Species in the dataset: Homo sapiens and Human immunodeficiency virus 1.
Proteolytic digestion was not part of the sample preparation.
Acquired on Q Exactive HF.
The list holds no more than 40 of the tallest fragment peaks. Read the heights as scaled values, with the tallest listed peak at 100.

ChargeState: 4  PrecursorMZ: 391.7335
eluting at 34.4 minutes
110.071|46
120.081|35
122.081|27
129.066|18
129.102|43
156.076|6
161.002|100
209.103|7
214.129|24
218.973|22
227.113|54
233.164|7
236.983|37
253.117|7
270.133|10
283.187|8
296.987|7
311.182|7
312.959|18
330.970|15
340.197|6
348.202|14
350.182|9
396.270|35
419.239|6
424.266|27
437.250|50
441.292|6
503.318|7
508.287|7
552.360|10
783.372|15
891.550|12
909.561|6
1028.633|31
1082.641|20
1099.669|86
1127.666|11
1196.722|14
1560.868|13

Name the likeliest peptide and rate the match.
RGPIKTKQFAPIHA
Confidence in the match: very high, 99%

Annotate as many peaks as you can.
immonium H (110.071); immonium F (120.081); y2-H2O (209.103); b2 (214.129); y2 (227.113); a3 (283.187); b3 (311.182); y3 (340.197); internal PIH (348.202); a4 (396.270); y4-H2O (419.239); b4 (424.266); y4 (437.250); y5 (508.287); b5 (552.360); b8-H2O (891.550); b8 (909.561); a10 (1099.669); b10 (1127.666)